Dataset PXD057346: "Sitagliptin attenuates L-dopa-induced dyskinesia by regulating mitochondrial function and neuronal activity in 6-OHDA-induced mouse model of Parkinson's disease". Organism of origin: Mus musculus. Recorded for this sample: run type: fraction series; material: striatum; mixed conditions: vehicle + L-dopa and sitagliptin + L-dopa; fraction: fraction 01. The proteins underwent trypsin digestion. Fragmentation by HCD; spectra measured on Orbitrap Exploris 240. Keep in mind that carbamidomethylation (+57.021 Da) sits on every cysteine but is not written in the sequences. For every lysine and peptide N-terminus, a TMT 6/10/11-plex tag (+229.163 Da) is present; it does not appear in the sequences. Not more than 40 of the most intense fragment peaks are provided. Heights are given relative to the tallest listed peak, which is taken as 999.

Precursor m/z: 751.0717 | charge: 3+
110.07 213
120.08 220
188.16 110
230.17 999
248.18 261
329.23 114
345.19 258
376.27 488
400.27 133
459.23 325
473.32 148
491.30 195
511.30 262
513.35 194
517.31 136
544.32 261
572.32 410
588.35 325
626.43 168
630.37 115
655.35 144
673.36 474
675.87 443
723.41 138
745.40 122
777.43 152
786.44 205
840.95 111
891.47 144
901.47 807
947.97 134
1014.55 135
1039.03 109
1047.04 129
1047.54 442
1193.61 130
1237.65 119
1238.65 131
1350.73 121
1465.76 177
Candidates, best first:
* DNLTIDLSELNFRDK (high)
Chemical formula: C93[13C]8H165N23[15N]2O32
Monoisotopic mass: 2250.2262 Da
Mass error: -14.6 ppm
Share of listed intensity explained: 69%
Protein match: TOG array regulator of axonemal microtubules protein 1 (Togaram1, Q6A070)
Residues: 948-962
Precursor neutral mass: 2250.193 Da
Order not shown by the fragments: S8-E9, L10-R13
Peak identities: 120.08 = imm F, 230.17 = tag ion, 345.19 = b1, 376.27 = y1, 459.23 = b2, 491.30 = y2, 511.30 = y6++, 544.32 = a3, 572.32 = b3, 630.37 = y3-NH3, 655.35 = b4-H2O, 673.36 = b4, 675.87 = y9++, 745.40 = p-NH3+++, 777.43 = y4-NH3, 786.44 = b5, 891.47 = y5-NH3, 901.47 = b6, 1014.55 = b7, 1237.65 = y8, 1238.65 = y8 13C, 1350.73 = y9, 1465.76 = y10